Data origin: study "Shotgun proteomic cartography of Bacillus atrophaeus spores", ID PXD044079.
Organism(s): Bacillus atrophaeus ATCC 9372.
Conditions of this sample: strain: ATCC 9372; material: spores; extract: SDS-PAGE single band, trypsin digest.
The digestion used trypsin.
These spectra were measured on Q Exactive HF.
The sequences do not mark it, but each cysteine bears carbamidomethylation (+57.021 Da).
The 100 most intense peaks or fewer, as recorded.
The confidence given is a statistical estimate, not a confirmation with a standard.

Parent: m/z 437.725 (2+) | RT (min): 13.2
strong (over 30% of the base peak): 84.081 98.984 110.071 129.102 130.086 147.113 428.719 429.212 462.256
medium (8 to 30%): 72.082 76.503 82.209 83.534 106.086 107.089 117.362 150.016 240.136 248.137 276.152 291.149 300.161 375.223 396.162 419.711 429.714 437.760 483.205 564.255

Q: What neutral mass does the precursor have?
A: From (m/z − 1.00728) × 2 we get 873.435 Da.

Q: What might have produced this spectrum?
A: QFHSVEK (very high)

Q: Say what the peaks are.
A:
mz,ion
72.08,imm(V)
84.08,imm(K-NH3)
110.07,imm(H)
129.10,y(1)-H2O+
130.09,y(1)-NH3+
147.11,y(1)+
248.14,a(2)+
276.15,y(2)+
291.15,b(5)-H2O++
300.16,y(5)++
375.22,y(3)+
396.16,b(3)-NH3+
428.72,precursor-H2O++
429.21,precursor-NH3++
429.71,precursor-NH3++ isotope
462.26,y(4)+
483.21,b(4)-NH3+

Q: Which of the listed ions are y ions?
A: y1, y2, y3, y4 and y5.

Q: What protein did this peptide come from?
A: DNA polymerase I (polA, A0ABN3ZCW4), residues 209 to 215.

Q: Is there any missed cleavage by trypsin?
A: Zero missed sites.

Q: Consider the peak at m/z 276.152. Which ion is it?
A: mz=276.152; ion=y(2)+; description=the last 2 residues (EK), charge 1+